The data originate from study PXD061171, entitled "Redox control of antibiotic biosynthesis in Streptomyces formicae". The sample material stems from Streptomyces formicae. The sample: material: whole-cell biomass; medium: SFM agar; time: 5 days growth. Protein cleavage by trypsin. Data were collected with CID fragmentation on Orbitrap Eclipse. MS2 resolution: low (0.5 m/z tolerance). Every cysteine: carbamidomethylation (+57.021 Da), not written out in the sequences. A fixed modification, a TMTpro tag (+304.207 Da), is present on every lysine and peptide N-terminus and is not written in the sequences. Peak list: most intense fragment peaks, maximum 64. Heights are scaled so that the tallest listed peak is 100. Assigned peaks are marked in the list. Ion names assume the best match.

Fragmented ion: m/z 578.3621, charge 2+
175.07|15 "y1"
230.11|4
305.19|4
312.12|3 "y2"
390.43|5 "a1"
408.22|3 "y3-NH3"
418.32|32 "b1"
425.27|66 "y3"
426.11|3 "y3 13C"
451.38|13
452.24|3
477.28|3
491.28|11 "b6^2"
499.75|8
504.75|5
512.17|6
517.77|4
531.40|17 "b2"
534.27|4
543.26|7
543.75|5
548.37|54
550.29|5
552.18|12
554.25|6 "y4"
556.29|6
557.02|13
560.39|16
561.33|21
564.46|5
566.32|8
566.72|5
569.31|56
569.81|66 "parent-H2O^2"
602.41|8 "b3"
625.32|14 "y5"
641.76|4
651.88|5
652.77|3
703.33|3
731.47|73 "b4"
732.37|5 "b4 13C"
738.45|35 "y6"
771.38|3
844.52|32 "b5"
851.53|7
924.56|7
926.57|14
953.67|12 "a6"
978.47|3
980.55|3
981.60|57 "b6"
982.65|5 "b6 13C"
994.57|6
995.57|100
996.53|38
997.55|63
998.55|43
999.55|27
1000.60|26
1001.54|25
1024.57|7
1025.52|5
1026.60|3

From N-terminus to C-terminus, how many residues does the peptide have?
7 residues in total.

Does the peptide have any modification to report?
No modifications to list.

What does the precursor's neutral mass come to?
1154.710 Da, which is the difference m/z − 1.00728 multiplied by 2.

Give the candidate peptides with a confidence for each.
* LIAELHR	very high, 99%